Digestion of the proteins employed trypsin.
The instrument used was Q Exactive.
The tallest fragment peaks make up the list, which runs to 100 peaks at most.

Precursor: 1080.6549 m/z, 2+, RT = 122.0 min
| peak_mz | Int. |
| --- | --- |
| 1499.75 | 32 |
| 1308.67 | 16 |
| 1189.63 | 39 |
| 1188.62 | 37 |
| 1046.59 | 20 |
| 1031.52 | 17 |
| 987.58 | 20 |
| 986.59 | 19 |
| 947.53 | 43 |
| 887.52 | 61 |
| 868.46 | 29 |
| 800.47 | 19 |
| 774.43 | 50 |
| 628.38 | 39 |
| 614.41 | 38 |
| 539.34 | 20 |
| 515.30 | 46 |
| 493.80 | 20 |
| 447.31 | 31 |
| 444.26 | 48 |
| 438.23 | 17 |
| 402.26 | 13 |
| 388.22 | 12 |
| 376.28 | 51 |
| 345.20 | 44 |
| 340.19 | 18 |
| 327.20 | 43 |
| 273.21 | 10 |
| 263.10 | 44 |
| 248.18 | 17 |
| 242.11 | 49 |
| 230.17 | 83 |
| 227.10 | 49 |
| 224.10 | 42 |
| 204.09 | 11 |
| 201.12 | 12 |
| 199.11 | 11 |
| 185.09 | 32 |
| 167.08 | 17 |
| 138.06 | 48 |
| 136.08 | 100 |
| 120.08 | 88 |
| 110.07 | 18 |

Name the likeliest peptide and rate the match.
#1 [+229.1629]-DVALTAFVLIALQEAK[+229.1629] (confidence 99%)

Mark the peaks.
Imm-F at 120.08, tag ion at 230.17, y1 at 376.28, b2 at 444.26, b3 at 515.30, b1 at 345.20, b7 at 947.53, b4 at 628.38, y2 at 447.31, b6 at 800.47